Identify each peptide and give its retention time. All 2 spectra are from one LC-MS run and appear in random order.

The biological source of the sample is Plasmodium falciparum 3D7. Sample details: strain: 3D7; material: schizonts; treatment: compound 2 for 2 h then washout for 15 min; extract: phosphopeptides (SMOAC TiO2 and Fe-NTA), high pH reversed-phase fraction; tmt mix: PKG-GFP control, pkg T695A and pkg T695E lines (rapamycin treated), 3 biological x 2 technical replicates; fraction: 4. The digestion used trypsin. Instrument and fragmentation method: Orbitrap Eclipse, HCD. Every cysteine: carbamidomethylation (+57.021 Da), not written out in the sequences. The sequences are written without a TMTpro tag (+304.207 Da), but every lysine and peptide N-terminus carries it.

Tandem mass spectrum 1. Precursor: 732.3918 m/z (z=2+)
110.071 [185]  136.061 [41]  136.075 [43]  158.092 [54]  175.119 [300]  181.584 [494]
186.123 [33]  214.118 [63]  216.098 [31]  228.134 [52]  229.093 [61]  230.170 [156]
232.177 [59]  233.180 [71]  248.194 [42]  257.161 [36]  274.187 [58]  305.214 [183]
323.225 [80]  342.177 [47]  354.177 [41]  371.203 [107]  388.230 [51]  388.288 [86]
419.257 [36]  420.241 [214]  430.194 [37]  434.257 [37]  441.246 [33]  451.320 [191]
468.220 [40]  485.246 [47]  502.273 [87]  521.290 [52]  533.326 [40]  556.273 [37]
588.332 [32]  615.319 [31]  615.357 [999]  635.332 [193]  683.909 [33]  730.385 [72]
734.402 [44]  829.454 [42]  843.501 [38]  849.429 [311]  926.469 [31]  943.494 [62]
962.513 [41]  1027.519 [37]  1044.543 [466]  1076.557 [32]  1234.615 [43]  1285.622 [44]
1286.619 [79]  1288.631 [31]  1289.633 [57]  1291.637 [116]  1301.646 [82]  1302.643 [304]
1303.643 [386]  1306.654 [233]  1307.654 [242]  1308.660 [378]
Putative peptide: DTNVDLNNVR
How sure: 99%
Annotation: 615.357 -> y5; 1044.543 -> y9; 849.429 -> b5; 175.119 -> y1; 420.241 -> b1; 635.332 -> b3; 305.214 -> intact tag; 371.203 -> y3-NH3; 502.273 -> y4; 730.385 -> y6; 214.118 -> int(NV); 943.494 -> y8; 229.093 -> int(NN); 274.187 -> y2; 158.092 -> y1-NH3; 521.290 -> b2; 228.134 -> int(LN); 388.230 -> y3; 342.177 -> int(LNN); 485.246 -> y4-NH3; 734.402 -> b4; 829.454 -> y7; 962.513 -> b6; 430.194 -> int(TNVD); 1027.519 -> y9-NH3; 257.161 -> y2-NH3; 186.123 -> int(NV-CO); 441.246 -> int(LNNV); 1076.557 -> b7; 216.098 -> int(TN); 926.469 -> y8-NH3
Retention time: 45.4 min

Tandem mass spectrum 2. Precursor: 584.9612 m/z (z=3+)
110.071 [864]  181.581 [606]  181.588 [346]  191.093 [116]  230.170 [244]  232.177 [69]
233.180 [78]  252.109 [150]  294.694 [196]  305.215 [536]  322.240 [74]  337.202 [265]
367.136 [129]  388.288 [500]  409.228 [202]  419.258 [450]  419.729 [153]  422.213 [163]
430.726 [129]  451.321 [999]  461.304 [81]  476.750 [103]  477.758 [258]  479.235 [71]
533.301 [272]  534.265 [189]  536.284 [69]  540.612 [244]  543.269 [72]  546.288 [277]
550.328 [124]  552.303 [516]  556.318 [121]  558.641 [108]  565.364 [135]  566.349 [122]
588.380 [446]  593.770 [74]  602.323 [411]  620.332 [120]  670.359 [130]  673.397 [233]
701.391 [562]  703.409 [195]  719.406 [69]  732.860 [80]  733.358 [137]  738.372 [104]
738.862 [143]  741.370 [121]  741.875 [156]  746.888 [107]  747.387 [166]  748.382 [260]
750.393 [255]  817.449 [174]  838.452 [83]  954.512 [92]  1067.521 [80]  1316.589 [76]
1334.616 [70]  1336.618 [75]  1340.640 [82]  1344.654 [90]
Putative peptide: NNS(ph)VHNDHK
How sure: 99%
Annotation: 451.321 -> y1; 110.071 -> imm. H; 701.391 -> b4-H3PO4; 305.215 -> intact tag; 552.303 -> precursor-H3PO4³⁺; 419.258 -> b1; 588.380 -> y2; 602.323 -> b3-H3PO4; 533.301 -> b2; 477.758 -> y5²⁺; 409.228 -> y4²⁺; 294.694 -> y2²⁺; 703.409 -> y3; 534.265 -> b7-H3PO4²⁺; 817.449 -> y4; 419.729 -> b5-H3PO4²⁺; 252.109 -> int(HN); 367.136 -> int(HND); 476.750 -> b6-H3PO4²⁺; 954.512 -> y5; 838.452 -> b5-H3PO4; 1067.521 -> b7-H3PO4; 1334.616 -> y8
Retention time: 24.1 min